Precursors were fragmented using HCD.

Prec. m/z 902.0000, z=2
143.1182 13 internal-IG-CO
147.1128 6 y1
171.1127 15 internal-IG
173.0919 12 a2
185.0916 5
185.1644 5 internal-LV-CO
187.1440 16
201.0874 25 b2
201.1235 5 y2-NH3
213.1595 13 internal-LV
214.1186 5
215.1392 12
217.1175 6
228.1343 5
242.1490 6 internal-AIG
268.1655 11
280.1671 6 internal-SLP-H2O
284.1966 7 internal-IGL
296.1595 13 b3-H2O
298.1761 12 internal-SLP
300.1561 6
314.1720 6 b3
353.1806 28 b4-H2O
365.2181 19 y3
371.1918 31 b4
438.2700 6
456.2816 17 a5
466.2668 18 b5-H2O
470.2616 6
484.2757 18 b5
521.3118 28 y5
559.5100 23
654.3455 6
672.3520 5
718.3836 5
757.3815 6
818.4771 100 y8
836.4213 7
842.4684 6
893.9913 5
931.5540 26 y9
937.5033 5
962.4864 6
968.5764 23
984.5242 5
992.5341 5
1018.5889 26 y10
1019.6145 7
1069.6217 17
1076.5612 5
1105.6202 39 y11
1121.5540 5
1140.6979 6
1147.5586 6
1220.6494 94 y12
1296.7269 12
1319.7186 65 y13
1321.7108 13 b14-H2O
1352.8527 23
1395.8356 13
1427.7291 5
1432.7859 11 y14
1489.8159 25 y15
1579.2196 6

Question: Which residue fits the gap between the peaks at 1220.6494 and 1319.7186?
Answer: The residue matching the gap of 99.0692 is valine (V), residue mass 99.0684.

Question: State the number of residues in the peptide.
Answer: Its length is 18 residues.

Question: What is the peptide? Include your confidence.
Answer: EAIGLVDSSLPTVGVFAK
Estimated confidence: 0.99

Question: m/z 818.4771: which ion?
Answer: mz=818.4771; ion=y8; description=the last 8 residues (PTVGVFAK), charge 1+